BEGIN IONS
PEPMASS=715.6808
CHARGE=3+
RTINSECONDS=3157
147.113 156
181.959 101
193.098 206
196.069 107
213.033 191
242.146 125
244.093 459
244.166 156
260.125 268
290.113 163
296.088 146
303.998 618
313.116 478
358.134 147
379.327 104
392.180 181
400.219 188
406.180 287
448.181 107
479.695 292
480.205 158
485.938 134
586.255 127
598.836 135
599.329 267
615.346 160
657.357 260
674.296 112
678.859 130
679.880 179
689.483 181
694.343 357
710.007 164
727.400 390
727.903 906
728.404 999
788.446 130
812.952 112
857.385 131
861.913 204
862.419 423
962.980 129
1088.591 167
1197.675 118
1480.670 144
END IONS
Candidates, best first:
- RMEQEHM(ox)VNWVEQSVVK (prob. 90%)
Modified residues: oxidation on M7
Calculated monoisotopic mass: 2144.0143 Da
Matched intensity: 15%
From protein: ATP synthase subunit b (atp5pb, Q5XJJ3)
Species: Danio rerio
Assignments: b7++ at 479.70; b6++ at 406.18; y9 at 1088.59; p-NH3+++ at 710.01; y1 at 147.11; b13++ at 857.39; y7 at 788.45; b9++ at 586.26; b5 at 674.30

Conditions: Source species: Danio rerio. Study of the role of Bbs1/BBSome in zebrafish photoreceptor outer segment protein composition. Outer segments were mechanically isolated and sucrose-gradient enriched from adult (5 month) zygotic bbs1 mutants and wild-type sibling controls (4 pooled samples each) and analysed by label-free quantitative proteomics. Conditions of this sample: material: photoreceptor outer segments (retina); genotype: wild type sibling; time: adult, 5 months; extract: sucrose gradient enriched outer segments. The proteins were cleaved with trypsin. Note that the data were acquired on Q Exactive HF with HCD fragmentation.